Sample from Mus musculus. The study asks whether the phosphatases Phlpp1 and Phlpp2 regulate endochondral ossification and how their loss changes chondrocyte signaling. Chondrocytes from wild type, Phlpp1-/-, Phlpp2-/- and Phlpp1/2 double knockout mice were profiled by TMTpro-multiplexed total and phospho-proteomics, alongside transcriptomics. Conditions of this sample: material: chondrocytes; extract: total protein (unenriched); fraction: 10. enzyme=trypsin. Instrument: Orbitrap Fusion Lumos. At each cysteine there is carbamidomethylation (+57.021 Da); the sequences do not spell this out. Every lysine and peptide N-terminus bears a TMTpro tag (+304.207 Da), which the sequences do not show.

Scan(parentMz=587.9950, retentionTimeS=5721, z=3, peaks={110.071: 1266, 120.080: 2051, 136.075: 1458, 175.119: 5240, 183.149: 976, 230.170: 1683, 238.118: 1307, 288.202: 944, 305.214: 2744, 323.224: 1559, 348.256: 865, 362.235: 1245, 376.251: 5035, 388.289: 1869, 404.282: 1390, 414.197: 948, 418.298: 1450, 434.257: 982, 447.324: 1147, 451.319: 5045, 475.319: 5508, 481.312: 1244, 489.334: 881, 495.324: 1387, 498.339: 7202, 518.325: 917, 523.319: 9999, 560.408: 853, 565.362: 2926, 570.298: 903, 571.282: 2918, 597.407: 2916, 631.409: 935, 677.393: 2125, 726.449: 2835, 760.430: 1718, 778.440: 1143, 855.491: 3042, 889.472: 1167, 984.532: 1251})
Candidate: AFPGTEEEVPILR (secure, 99%)
PTMs: only the fixed ones | Mass error: -0.1 ppm | Explained intensity: 58% | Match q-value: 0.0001 | From protein: Nesprin-1 (Syne1, Q6ZWR6) | Protein's organism: Mus musculus | Measured neutral mass: 1760.963 Da
Matched peaks:
120.080 → imm(F)
175.119 → y1
288.202 → y2
305.214 → tag ion
348.256 → a1
376.251 → b1
481.312 → y4-17
495.324 → a2
498.339 → y4
523.319 → b2
597.407 → y5
677.393 → b4
726.449 → y6
760.430 → b5-18
778.440 → b5
855.491 → y7
889.472 → b6-18
984.532 → y8